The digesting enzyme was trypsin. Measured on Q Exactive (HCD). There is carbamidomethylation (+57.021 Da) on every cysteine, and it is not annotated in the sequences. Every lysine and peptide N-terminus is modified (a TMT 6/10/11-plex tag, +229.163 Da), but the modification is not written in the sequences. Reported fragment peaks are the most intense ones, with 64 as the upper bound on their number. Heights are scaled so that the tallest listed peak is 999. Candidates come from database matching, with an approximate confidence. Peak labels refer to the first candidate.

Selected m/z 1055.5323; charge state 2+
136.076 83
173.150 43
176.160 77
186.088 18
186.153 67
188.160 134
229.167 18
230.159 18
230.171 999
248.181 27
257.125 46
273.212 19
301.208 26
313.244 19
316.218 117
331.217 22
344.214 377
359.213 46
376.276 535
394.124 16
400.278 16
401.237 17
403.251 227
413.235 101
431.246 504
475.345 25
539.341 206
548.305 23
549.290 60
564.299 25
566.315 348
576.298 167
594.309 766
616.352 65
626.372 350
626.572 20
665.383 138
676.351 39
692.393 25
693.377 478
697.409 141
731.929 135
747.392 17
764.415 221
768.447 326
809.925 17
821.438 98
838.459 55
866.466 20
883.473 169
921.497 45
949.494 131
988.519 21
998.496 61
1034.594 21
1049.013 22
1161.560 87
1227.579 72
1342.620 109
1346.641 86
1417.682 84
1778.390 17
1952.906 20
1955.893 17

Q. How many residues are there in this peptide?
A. The peptide has 15 residues.

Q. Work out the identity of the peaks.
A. 376.28: y1 +K | 539.34: y2 +Y | 626.37: y3 +S | 697.41: y4 +A | 768.45: y5 +A | 883.47: y6 +D | 998.50: y7 +D | 1161.56: y8 +Y | 1346.64: y10 +GQ | 1417.68: y11 +A | 344.21: b1 +N | 431.25: b2 +S | 594.31: b3 +Y | 693.38: b4 +V | 764.42: b5 +A | 821.44: b6 +G | 949.49: b7 +Q | 1227.58: b9 +YD | 1342.62: b10 +D | 413.24: b2-H2O | 576.30: b3-H2O | 676.35: b4-NH3 | 747.39: b5-NH3 | 316.22: a1 | 403.25: a2 | 566.32: a3 | 665.38: a4 | 921.50: a7 | 186.09: int(GQ) | 257.13: int(AGQ) | 394.12: int(YDD) | 136.08: imm(Y) | 230.17: whole tag

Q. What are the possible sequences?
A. NSYVAGQYDDAASYK - near certain

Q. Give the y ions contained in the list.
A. y1, y2, y3, y4, y5, y6, y7, y8, y10 and y11.